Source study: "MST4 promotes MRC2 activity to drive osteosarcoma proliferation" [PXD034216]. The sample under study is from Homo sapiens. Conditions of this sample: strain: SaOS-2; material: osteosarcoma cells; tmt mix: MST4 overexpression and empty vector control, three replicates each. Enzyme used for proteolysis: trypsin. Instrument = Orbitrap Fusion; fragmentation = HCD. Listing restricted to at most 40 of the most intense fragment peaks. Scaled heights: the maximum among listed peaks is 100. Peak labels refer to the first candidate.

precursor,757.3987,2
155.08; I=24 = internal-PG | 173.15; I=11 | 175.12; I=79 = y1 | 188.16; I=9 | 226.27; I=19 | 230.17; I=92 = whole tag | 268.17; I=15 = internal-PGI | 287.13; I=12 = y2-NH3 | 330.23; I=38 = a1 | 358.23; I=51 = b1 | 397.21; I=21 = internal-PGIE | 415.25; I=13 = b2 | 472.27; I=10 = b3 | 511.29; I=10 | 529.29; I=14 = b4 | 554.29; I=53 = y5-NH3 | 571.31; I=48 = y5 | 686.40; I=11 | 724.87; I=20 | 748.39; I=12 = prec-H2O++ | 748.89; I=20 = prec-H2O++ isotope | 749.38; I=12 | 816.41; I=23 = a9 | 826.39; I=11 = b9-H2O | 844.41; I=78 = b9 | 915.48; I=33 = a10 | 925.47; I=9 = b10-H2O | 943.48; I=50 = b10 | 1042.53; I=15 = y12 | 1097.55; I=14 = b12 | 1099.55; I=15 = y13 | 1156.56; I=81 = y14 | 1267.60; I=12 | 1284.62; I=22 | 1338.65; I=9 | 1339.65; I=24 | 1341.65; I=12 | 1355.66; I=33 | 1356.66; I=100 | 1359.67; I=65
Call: [TMT6plex]-QGGGGGGGSVPGIER (firm)
PTMs: a TMT 6/10/11-plex tag on the N-terminus; Share of listed intensity explained: 69%; Bonds covered: 8 of 14; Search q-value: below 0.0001; Protein match: Heterogeneous nuclear ribonucleoprotein M (HNRNPM, P52272); Residues: 389-403; Organism: Homo sapiens